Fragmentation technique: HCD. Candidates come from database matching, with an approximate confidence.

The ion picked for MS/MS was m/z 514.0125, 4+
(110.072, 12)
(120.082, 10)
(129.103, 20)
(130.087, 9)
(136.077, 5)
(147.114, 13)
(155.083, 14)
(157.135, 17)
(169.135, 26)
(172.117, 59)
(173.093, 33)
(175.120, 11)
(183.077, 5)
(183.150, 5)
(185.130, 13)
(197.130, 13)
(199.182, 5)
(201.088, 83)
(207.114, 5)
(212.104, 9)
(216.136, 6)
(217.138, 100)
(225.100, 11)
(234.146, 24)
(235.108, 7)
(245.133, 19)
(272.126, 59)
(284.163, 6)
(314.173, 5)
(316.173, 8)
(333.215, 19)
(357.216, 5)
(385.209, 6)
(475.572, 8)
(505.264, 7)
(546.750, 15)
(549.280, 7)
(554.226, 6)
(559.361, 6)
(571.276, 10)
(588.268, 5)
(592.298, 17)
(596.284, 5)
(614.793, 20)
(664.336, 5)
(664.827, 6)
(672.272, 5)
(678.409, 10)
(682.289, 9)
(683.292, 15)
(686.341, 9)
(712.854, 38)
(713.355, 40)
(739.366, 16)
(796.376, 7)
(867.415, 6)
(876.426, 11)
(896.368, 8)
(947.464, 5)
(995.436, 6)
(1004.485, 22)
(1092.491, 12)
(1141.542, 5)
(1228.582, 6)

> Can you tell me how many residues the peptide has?
Length: 20 residues.

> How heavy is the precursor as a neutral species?
The neutral mass is 2052.021 Da, from (m/z − 1.00728) × 4.

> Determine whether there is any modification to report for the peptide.
Nope.

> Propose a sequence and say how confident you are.
- MLAEALPVSHGAHFSGDVSK (confident)

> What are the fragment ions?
[(147.114, "y1"), (234.146, "y2"), (333.215, "y3"), (505.264, "y5"), (592.298, "y6"), (739.366, "y7"), (876.426, "y8"), (947.464, "y9"), (1004.485, "y10"), (1141.542, "y11"), (571.276, "y11++"), (1228.582, "y12"), (614.793, "y12++"), (712.854, "y14++"), (475.572, "y14+++"), (245.133, "b2"), (316.173, "b3"), (129.103, "y1-H2O"), (130.087, "y1-NH3"), (216.136, "y2-H2O"), (217.138, "a2"), (272.126, "int(AEA)"), (284.163, "int(PVS)"), (314.173, "int(LAE)"), (385.209, "int(LAEA)"), (549.280, "int(PVSHGA)"), (110.072, "imm. H"), (120.082, "imm. F"), (713.355, "y14++ M+1")]

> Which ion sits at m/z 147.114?
The ion y1 gives the peak at m/z 147.114; it corresponds to the last residue (K), charge 1+.